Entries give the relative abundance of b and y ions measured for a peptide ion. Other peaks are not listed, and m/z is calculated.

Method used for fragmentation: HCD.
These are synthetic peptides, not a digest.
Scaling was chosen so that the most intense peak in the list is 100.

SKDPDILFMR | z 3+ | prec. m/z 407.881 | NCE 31
(166.084 4%) "b3++"; (175.119 27%) "y1"; (216.134 13%) "b2";
(227.118 5%) "y3++"; (272.124 8%) "b5++"; (283.660 1%) "y4++";
(306.159 28%) "y2"; (331.161 21%) "b3"; (340.202 2%) "y5++";
(385.208 3%) "b7++"; (397.715 1%) "y6++"; (428.214 2%) "b4";
(453.228 100%) "y3"; (458.742 2%) "b8++"; (524.263 1%) "b9++";
(543.241 39%) "b5"; (566.312 43%) "y4"; (656.325 40%) "b6";
(679.396 6%) "y5"; (769.409 3%) "b7"; (794.423 2%) "y6";
(891.476 1%) "y7"

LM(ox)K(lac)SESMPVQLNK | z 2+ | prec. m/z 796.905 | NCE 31
(147.113 100%) "y1"; (261.127 49%) "b2"; (261.156 12%) "y2";
(374.240 22%) "y3"; (448.199 6%) "b7++"; (461.243 23%) "b3";
(502.298 29%) "y4"; (523.271 6%) "y9++"; (548.275 11%) "b4";
(610.289 48%) "b10++"; (698.420 76%) "y6"; (764.349 16%) "b6";
(829.460 31%) "y7"; (916.492 31%) "y8"; (1045.535 42%) "y9";
(1091.511 22%) "b9"; (1132.567 71%) "y10"; (1332.683 30%) "y11"

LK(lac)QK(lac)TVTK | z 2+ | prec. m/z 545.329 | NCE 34
(147.113 77%) "y1"; (248.160 11%) "y2"; (314.207 7%) "b2";
(347.229 45%) "y3"; (442.266 11%) "b3"; (448.277 69%) "y4";
(472.277 17%) "b7++"; (648.393 100%) "y5"; (776.451 24%) "y6"